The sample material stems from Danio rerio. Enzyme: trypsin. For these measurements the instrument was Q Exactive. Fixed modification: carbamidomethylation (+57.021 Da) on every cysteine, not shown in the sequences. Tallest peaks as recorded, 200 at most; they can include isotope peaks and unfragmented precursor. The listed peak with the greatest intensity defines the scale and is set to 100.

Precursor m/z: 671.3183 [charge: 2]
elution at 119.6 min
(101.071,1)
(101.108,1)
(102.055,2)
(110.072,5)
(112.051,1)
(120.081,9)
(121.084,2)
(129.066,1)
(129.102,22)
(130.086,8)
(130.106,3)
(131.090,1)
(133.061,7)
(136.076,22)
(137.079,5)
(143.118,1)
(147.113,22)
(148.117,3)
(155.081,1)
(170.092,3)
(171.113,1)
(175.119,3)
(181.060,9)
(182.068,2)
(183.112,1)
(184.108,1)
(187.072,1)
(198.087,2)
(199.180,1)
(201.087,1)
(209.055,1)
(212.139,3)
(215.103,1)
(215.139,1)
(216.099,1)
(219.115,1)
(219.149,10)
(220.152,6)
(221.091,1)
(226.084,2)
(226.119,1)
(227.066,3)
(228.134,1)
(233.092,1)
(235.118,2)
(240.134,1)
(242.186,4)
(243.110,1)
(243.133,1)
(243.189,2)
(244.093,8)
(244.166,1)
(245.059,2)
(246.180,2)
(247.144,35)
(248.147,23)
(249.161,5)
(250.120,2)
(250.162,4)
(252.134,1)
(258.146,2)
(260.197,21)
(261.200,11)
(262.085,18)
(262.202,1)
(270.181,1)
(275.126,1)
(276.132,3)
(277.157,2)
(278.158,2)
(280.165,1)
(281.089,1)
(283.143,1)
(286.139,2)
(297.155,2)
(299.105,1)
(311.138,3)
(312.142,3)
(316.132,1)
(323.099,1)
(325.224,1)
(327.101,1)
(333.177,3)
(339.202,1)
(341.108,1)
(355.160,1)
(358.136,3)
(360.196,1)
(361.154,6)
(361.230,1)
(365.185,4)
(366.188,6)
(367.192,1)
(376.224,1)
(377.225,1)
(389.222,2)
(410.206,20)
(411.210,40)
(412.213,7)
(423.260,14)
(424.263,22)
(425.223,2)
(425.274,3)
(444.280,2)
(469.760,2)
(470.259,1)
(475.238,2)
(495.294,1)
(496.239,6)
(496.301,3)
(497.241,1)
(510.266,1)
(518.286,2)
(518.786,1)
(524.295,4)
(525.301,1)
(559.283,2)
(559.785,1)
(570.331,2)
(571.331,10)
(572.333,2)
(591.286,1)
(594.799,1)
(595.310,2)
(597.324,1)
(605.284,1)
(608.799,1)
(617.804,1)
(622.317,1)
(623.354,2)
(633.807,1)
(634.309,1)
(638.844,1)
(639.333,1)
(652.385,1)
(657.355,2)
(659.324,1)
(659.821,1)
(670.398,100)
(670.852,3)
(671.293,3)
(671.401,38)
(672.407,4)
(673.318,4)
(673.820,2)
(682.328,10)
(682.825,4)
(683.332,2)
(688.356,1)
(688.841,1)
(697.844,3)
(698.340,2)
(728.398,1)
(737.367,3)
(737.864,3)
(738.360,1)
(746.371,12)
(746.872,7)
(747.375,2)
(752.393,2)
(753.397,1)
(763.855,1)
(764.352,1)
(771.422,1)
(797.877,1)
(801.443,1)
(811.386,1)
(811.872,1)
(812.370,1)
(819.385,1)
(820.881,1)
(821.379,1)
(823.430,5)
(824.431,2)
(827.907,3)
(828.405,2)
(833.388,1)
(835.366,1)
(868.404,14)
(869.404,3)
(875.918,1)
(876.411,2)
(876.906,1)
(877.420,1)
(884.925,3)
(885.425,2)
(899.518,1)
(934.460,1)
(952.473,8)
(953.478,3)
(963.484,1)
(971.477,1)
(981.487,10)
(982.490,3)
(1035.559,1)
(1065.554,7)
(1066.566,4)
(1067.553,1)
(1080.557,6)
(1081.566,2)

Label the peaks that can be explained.
y1: 147.113
y3: 333.177
y4: 496.239
y5: 595.310
y7: 811.386
y8: 868.404
y9: 981.487
y10: 1080.557
b2: 262.085
b3: 361.154
y1-H2O: 129.102
y1-NH3: 130.086
y2-H2O: 258.146
y9-H2O: 963.484
b2-CH4SO: 198.087
b2-NH3: 245.059
b3-CH4SO: 297.155
b7-CH4SO: 683.332
internal-VIG: 270.181
internal-M(ox)VI: 360.196
K immonium: 101.108
E immonium: 102.055
Y immonium: 136.076
y1-H2O iso1: 130.106
y1-NH3 iso1: 131.090
Y immonium iso1: 137.079
y1 iso1: 148.117
y4 iso1: 497.241
y8 iso1: 869.404
y9 iso1: 982.490
y10 iso1: 1081.566

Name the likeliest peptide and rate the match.
NM(ox)VIGESVYGEK (confidence 90%)
Likely also present: M(ox)KLEAEIATYR, charge 2, m/z 670.85; its peaks: y1 175.119, b3 389.222, y4 510.266, y5 623.354, y6 752.393, y7 823.430, y8 952.473, y9 1065.554